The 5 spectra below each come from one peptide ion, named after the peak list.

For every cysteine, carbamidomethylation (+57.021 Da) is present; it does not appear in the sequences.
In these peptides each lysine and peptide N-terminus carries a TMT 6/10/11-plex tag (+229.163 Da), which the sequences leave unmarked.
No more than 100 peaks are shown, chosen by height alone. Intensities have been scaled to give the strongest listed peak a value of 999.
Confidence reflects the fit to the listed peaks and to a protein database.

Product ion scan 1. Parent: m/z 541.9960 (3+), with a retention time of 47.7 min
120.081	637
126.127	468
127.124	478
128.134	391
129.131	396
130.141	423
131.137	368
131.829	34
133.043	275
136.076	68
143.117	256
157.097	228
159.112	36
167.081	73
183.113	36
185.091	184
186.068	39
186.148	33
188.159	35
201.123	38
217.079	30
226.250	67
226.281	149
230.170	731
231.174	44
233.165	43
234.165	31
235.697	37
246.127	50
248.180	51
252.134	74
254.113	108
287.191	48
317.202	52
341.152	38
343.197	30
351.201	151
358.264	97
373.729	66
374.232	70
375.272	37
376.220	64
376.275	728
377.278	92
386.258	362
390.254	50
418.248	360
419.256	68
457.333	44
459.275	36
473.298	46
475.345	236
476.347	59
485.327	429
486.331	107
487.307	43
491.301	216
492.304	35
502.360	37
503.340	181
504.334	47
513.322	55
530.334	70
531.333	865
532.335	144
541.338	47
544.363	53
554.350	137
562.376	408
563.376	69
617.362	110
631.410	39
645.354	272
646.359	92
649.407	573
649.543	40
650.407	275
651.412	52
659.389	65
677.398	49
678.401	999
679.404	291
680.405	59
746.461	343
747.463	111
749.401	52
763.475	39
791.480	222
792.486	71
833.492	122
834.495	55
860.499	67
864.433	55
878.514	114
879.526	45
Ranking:
  STIFISPSSVK 0.99
Marked peaks: 376.275 = y1 +K; 475.345 = y2 +V; 562.376 = y3 +S; 649.407 = y4 +S; 746.461 = y5 +P; 373.729 = y5(2+); 833.492 = y6 +S; 317.202 = b1 +S; 418.248 = b2 +T; 531.333 = b3 +I; 678.401 = b4 +F; 791.480 = b5 +I; 878.514 = b6 +S; 358.264 = y1-H2O; 457.333 = y2-H2O; 544.363 = y3-H2O; 513.322 = b3-H2O; 860.499 = b6-H2O; 390.254 = a2; 503.340 = a3; 650.407 = a4; 157.097 = internal-SP-CO; 167.081 = internal-SP-H2O; 183.113 = internal-IS-H2O; 185.091 = internal-SP; 201.123 = internal-IS; 120.081 = immonium F; 230.170 = whole tag; 126.127 = reporter ion; 127.124 = reporter ion; 128.134 = reporter ion; 129.131 = reporter ion; 130.141 = reporter ion; 131.137 = reporter ion; 231.174 = whole tag isotope; 377.278 = y1 isotope; 419.256 = b2 isotope; 476.347 = y2 isotope; 532.335 = b3 isotope; 563.376 = y3 isotope; 651.412 = a4 isotope; 679.404 = b4 isotope; 680.405 = b4 2nd isotope; 747.463 = y5 isotope; 792.486 = b5 isotope; 834.495 = y6 isotope

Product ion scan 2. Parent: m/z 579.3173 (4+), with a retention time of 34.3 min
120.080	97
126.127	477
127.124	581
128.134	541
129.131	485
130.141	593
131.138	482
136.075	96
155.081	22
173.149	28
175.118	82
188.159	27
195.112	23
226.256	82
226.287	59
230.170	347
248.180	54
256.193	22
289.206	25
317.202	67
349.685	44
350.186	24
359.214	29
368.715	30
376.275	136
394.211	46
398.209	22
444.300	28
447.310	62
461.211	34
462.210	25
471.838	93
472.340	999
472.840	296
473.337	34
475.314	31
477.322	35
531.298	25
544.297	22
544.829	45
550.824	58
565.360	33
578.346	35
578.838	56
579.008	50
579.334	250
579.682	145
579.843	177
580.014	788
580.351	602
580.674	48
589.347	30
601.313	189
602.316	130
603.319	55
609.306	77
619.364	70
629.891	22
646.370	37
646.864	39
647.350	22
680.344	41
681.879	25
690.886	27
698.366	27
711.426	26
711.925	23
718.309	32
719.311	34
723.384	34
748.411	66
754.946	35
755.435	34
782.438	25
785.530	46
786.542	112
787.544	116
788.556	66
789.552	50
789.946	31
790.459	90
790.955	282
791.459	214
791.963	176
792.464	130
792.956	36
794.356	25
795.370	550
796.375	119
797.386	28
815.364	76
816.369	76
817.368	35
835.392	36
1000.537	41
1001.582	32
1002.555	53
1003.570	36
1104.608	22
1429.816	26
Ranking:
  ELFESSTNNNKDTK 0.90
Marked peaks: 376.275 = y1 +K; 477.322 = y2 +T; 475.314 = y4(2+) +KD; 317.202 = y4(3+); 589.347 = y6(2+) +NN; 646.370 = y7(2+) +N; 359.214 = b1 +E; 619.364 = b3 +LF; 748.411 = b4 +E; 444.300 = a2; 120.080 = immonium F; 230.170 = whole tag; 126.127 = reporter ion; 127.124 = reporter ion; 128.134 = reporter ion; 129.131 = reporter ion; 130.141 = reporter ion; 131.138 = reporter ion

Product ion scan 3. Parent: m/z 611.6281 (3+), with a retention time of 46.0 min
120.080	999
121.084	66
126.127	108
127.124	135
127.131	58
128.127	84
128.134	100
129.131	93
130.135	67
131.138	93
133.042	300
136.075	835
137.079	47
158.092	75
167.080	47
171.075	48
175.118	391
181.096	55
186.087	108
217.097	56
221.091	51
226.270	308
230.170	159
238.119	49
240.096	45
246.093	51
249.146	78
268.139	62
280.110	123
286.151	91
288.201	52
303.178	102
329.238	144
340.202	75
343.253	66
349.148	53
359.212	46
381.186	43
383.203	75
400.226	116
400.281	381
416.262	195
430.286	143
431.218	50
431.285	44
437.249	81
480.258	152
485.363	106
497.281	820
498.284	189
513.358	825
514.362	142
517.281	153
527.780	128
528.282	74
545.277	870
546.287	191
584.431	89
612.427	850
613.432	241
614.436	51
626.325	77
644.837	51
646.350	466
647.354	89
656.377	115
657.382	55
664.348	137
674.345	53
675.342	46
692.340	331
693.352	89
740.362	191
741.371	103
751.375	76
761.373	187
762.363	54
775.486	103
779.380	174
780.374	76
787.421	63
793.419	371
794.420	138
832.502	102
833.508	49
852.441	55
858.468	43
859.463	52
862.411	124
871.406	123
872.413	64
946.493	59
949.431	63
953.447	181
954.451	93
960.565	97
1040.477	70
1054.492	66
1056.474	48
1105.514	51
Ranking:
  EGEFSTCFTELQR 0.99
Marked peaks: 175.118 = y1 +R; 303.178 = y2 +Q; 416.262 = y3 +L; 646.350 = y5 +TE; 793.419 = y6 +F; 953.447 = y7 +C; 1054.492 = y8 +T; 359.212 = b1 +E; 545.277 = b3 +GE; 692.340 = b4 +F; 779.380 = b5 +S; 158.092 = y1-NH3; 286.151 = y2-NH3; 674.345 = b4-H2O; 761.373 = b5-H2O; 862.411 = b6-H2O; 517.281 = a3; 664.348 = a4; 751.375 = a5; 120.080 = immonium F; 133.042 = immonium C(cam); 230.170 = whole tag; 126.127 = reporter ion; 127.124 = reporter ion; 127.131 = reporter ion; 128.127 = reporter ion; 128.134 = reporter ion; 129.131 = reporter ion; 130.135 = reporter ion; 131.138 = reporter ion; 121.084 = immonium F isotope; 647.354 = y5 isotope; 675.342 = b4-H2O isotope; 794.420 = y6 isotope; 954.451 = y7 isotope

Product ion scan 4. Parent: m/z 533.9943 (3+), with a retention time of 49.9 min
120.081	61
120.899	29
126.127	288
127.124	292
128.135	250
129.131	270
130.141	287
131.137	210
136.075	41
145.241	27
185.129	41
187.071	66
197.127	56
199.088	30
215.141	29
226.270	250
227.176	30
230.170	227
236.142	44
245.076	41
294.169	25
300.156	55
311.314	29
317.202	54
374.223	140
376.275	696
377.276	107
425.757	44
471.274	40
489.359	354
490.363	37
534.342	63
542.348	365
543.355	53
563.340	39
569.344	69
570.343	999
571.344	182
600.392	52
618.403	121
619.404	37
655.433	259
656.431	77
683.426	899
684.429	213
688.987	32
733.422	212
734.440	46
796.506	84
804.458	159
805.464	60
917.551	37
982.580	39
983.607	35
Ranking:
  SGPVILADEIK 0.99
Marked peaks: 376.275 = y1 +K; 489.359 = y2 +I; 618.403 = y3 +E; 733.422 = y4 +D; 804.458 = y5 +A; 917.551 = y6 +L; 317.202 = b1 +S; 374.223 = b2 +G; 471.274 = b3 +P; 570.343 = b4 +V; 683.426 = b5 +I; 796.506 = b6 +L; 982.580 = b8 +AD; 600.392 = y3-H2O; 542.348 = a4; 655.433 = a5; 185.129 = internal-LA; 187.071 = internal-AD; 197.127 = internal-PV; 227.176 = internal-IL; 245.076 = internal-DE; 300.156 = internal-LAD; 230.170 = whole tag; 126.127 = reporter ion; 127.124 = reporter ion; 128.135 = reporter ion; 129.131 = reporter ion; 130.141 = reporter ion; 131.137 = reporter ion; 377.276 = y1 isotope; 490.363 = y2 isotope; 543.355 = a4 isotope; 571.344 = b4 isotope; 619.404 = y3 isotope; 656.431 = a5 isotope; 684.429 = b5 isotope; 805.464 = y5 isotope

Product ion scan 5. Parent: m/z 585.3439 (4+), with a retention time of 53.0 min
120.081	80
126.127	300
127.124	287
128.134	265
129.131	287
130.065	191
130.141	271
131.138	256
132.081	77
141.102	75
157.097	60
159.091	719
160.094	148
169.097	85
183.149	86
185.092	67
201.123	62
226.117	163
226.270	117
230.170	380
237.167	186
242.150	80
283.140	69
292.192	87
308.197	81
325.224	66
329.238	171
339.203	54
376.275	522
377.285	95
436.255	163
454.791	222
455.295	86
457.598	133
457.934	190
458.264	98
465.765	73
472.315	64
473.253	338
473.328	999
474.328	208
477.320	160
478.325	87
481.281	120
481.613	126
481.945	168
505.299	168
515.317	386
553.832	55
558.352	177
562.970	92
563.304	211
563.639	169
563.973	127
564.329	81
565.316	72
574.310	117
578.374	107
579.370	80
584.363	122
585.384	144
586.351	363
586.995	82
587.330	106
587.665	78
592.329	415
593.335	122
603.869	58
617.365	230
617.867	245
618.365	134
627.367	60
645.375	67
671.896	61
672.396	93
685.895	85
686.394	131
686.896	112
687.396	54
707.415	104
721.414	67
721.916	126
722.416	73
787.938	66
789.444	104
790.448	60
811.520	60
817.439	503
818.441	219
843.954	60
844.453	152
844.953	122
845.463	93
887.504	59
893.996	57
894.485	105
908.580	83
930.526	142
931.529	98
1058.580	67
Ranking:
  FQSPQIQATISPPLQPK 0.99
Marked peaks: 376.275 = y1 +K; 473.328 = y2 +P; 237.167 = y2(2+); 811.520 = y5 +PLQ; 908.580 = y6 +P; 454.791 = y6(2+); 505.299 = b2 +FQ; 592.329 = b3 +S; 817.439 = b5 +PQ; 930.526 = b6 +I; 1058.580 = b7 +Q; 564.329 = a3; 789.444 = a5; 308.197 = internal-PPL; 339.203 = internal-PQI; 436.255 = internal-PPLQ; 120.081 = immonium F; 230.170 = whole tag; 126.127 = reporter ion; 127.124 = reporter ion; 128.134 = reporter ion; 129.131 = reporter ion; 130.141 = reporter ion; 131.138 = reporter ion; 455.295 = y6(2+) isotope; 474.328 = y2 isotope; 593.335 = b3 isotope; 790.448 = a5 isotope; 818.441 = b5 isotope; 931.529 = b6 isotope

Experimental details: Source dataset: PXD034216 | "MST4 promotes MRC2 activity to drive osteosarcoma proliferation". The sample derives from Homo sapiens. Sample conditions: strain: SaOS-2; material: osteosarcoma cells; tmt mix: MST4 overexpression and empty vector control, three replicates each. The proteins were cleaved with trypsin. Acquisition details: instrument Orbitrap Fusion, fragmentation HCD.